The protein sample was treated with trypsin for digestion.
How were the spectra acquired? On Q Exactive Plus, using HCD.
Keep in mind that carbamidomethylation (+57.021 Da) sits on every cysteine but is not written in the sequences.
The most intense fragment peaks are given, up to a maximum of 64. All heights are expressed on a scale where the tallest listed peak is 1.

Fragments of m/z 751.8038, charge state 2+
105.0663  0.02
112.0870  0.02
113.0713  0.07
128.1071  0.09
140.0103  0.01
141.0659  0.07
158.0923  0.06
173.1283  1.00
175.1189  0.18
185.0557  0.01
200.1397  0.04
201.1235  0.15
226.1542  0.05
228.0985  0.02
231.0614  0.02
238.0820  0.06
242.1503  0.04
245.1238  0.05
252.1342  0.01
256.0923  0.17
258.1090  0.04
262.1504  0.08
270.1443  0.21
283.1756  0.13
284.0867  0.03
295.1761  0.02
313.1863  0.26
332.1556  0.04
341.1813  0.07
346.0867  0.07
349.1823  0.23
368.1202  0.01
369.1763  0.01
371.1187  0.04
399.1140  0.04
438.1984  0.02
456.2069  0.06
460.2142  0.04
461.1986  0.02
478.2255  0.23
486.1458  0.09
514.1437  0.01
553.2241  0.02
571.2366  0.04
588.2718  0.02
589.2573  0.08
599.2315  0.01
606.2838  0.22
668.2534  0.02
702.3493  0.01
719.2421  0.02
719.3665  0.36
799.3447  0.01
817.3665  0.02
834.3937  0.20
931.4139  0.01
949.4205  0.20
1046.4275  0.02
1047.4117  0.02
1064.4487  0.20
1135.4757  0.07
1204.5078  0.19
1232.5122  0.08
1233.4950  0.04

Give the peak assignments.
[(175.1189, "y1+ +R"), (262.1504, "y2+ +S"), (349.1823, "y3+ +S"), (478.2255, "y4+ +E"), (606.2838, "y5+ +Q"), (719.3665, "y6+ +L"), (834.3937, "y7+ +D"), (949.4205, "y8+ +D"), (1064.4487, "y9+ +D"), (1135.4757, "y10+ +A"), (201.1235, "b2+ +SI"), (368.1202, "b3+ +S(+79.97)"), (158.0923, "y1-NH3+"), (245.1238, "y2-NH3+"), (332.1556, "y3-NH3+"), (460.2142, "y4-H2O+"), (461.1986, "y4-NH3+"), (588.2718, "y5-H2O+"), (589.2573, "y5-NH3+"), (817.3665, "y7-NH3+"), (931.4139, "y8-H2O+"), (1046.4275, "y9-H2O+"), (1047.4117, "y9-NH3+"), (1204.5078, "y11-H3PO4+"), (270.1443, "b3-H3PO4+"), (341.1813, "b4-H3PO4+"), (456.2069, "b5-H3PO4+"), (571.2366, "b6-H3PO4+"), (799.3447, "b8-H3PO4+"), (173.1283, "a2+"), (231.0614, "internal DD"), (242.1503, "internal LQ"), (258.1090, "internal QE"), (346.0867, "internal DDD"), (112.0870, "imm R-NH3")]

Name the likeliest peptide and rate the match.
SIS(+79.97)ADDDLQESSR, almost certain, 99%

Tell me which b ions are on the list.
b2 and b3.

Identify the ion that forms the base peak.
The ion a2+ accounts for m/z 173.1283: the first 2 residues (SI), charge 1+, minus CO.

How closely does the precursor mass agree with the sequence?
Theory gives m/z 751.8040; the error is then -0.2 ppm.

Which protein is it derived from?
Negative elongation factor E (NELFE, P18615), residues 113 to 125.